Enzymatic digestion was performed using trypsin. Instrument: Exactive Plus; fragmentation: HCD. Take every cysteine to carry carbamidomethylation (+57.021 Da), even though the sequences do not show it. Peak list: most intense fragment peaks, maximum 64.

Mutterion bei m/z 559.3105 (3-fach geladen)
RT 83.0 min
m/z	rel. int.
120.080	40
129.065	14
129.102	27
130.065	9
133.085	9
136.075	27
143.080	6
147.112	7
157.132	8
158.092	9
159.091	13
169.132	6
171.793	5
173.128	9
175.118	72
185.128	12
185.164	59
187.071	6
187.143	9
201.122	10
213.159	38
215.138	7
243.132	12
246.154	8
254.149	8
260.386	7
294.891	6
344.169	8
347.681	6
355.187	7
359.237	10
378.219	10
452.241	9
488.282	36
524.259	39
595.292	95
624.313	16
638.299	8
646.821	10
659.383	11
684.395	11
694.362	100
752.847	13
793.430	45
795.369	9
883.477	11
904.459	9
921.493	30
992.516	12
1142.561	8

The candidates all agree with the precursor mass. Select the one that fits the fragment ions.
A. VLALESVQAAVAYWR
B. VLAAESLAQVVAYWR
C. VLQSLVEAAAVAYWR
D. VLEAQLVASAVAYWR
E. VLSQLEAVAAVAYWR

The peptide is VLAAESLAQVVAYWR (B). b and y ions matched to peaks: 6 for A, 11 for B, 6 for C, 6 for D and 6 for E.

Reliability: 99%
Assignments:
136.075,imm(Y)
143.080,internal-AA
157.132,internal-LA-28
158.092,y1-17
159.091,imm(W)
173.128,internal-SL-28
175.118,y1
185.128,internal-LA
185.164,a2
201.122,internal-SL
213.159,b2
344.169,y2-17
347.681,y5^2+
524.259,y3
595.292,y4
684.395,b7
694.362,y5
793.430,y6
883.477,b9
904.459,y7-17
921.493,y7
992.516,y8